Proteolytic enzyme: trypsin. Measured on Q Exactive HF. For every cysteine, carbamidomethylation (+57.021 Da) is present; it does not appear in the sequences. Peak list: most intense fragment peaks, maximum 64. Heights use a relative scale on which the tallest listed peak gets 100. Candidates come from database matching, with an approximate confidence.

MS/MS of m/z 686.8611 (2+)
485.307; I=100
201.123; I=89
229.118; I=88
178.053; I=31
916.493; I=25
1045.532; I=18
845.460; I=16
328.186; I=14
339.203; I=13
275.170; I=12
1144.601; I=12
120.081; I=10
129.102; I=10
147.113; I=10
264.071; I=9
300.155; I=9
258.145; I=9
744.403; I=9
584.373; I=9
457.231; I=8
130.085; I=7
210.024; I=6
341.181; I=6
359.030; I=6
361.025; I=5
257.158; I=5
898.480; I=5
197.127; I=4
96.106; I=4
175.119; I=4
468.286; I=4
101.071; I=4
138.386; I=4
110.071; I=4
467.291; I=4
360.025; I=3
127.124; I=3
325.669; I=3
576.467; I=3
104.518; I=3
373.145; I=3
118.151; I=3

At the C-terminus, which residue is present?
Lysine, K.

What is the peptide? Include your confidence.
DIVEATCVPLQK, probability 99%

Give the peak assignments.
101.071 = imm Q, 129.102 = y1-H2O, 130.085 = y1-NH3, 147.113 = y1, 197.127 = internal VP, 201.123 = a2, 229.118 = b2, 257.158 = y2-H2O, 258.145 = y2-NH3, 275.170 = y2, 300.155 = internal VEA, 328.186 = b3, 339.203 = internal PLQ, 457.231 = b4, 468.286 = y4-NH3, 485.307 = y4, 584.373 = y5, 744.403 = y6, 845.460 = y7, 898.480 = y8-H2O, 916.493 = y8, 1045.532 = y9, 1144.601 = y10

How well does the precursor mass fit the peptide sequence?
The m/z calculates to 686.8607, so the error is +0.6 ppm.